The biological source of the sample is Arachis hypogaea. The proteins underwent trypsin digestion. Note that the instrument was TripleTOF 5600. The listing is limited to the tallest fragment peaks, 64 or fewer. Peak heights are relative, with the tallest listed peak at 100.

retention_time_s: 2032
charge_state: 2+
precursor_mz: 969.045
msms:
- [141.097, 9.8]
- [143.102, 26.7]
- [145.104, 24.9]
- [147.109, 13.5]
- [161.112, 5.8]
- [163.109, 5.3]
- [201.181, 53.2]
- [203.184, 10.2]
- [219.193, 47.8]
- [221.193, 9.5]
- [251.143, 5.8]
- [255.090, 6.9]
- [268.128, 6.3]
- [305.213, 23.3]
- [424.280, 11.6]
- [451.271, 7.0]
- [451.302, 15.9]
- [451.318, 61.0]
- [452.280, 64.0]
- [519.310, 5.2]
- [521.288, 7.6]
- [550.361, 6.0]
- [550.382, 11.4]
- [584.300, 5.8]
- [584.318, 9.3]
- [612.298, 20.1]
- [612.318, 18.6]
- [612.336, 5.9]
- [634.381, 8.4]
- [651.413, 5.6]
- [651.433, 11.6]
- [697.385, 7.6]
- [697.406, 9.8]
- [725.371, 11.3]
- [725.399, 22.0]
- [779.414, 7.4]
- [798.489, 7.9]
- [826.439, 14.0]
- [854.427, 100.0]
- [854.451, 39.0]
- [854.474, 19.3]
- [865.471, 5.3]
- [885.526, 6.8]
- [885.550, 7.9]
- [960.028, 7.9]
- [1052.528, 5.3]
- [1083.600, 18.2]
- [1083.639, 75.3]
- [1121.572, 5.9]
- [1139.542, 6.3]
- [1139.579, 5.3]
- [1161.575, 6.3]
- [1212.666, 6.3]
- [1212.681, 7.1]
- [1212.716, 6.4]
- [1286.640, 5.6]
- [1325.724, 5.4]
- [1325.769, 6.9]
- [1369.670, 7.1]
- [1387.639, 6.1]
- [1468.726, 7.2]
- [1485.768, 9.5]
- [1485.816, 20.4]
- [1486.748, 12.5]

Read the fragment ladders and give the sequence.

With m/z 969.045 and charge 2+, the precursor has a neutral mass of 1936.075 Da.

Reading from the C-terminal end, the y series starts at water plus a proton (19.018):
y1 451.318: +432.300 = K(+304.21)
y2 550.382: +99.064 = V
y3 651.433: +101.051 = T
y4 798.489: +147.056 = F
y5 885.526: +87.037 = S
y7 1083.639: +198.113 = possibly P + T
y8 1212.681: +129.042 = E
y9 1325.769: +113.088 = L/I
y10 1485.816: +160.047 = C(+57.02)
End of the y ladder to MH+: 451.27 = F with the terminal +304.21

b series read N-terminus first; origin at a proton (1.007):
b1 452.280: +451.273 = F with the terminal +304.21
b2 612.318: +160.038 = C(+57.02)
b3 725.399: +113.081 = L/I
b4 854.427: +129.028 = E
b6 1052.528: +198.101 = possibly P + T
b7 1139.579: +87.051 = S
b8 1286.640: +147.061 = F
b10 1486.748: +200.108 = possibly L/I + S, or T + V
Interval from the last b ion to the full peptide (MH+ less H2O): 432.32 = K(+304.21)

Reading, N- to C-terminus: [iTRAQ8plex]-FC[Carbamidomethyl]LE<198.101>SFTVK[iTRAQ8plex] (unresolved stretches are given as masses). L is written for L/I.

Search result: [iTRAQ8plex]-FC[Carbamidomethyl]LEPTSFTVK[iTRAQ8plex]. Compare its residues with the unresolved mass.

198.101 Da is PT, whose residues add up to 198.100.
The peptide's calculated mass is 1936.059 Da.

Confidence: 99%
Peak assignments: 854.427: b4; 1083.639: y7; 452.280: b1; 451.318: y1; 305.213: tag ion; 725.399: b3; 1485.816: y10; 612.318: b2; 826.439: a4; 1486.748: b10; 424.280: a1; 651.433: y3; 550.382: y2; 697.406: a3; 584.318: a2; 960.028: precursor-18^2; 798.489: y4; 1468.726: b10-18; 1369.670: b9-18; 1212.681: y8; 1325.769: y9; 885.526: y5; 1121.572: b7-18; 1286.640: b8; 1052.528: b6; 1139.579: b7